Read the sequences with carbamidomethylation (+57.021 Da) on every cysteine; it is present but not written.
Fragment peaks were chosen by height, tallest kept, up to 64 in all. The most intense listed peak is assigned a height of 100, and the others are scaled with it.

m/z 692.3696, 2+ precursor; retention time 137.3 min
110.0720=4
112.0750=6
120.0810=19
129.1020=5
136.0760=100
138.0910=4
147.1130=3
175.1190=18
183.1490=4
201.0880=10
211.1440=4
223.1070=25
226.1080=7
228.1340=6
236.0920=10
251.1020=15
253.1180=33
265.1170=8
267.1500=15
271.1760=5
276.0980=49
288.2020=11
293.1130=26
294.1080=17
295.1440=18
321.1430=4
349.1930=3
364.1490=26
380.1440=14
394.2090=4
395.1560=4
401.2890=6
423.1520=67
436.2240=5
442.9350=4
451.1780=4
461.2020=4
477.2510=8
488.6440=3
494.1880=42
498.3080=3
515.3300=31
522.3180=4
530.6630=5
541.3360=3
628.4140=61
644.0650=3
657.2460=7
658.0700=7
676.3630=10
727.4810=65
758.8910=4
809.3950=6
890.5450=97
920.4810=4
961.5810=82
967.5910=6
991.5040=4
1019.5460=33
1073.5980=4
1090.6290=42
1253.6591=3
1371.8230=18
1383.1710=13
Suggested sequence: (+43.01)-SYEAYVLNIIR
Match confidence: 0.90
Monoisotopic mass: 1382.7194 Da; Error: +3.8 ppm; Share of listed intensity explained: 69%; Backbone bonds with an ion: 9 of 10; From protein: Sodium/potassium-transporting ATPase subunit beta-1 (Atp1b1, P07340); Position in protein: 97-107; Neutral mass: 1382.725 Da; Residues whose order the peaks leave open: S1-Y2
Peak annotations: 175.1190 (y1), 288.2020 (y2), 401.2890 (y3), 515.3300 (y4), 628.4140 (y5), 727.4810 (y6), 890.5450 (y7), 961.5810 (y8), 1090.6290 (y9), 294.1080 (b2), 423.1520 (b3), 494.1880 (b4), 657.2460 (b5), 271.1760 (y2-NH3), 498.3080 (y4-NH3), 1073.5980 (y9-NH3), 276.0980 (b2-H2O), 395.1560 (a3), 201.0880 (int(EA)), 228.1340 (int(LN)), 265.1170 (int(YE-CO)), 293.1130 (int(YE)), 364.1490 (int(YEA)), 136.0760 (immonium Y)

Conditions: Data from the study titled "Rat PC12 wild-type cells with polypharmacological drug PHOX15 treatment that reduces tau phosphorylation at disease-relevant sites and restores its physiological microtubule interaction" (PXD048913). Sample origin: Rattus norvegicus. The sample was digested using trypsin. The instrument was Q Exactive.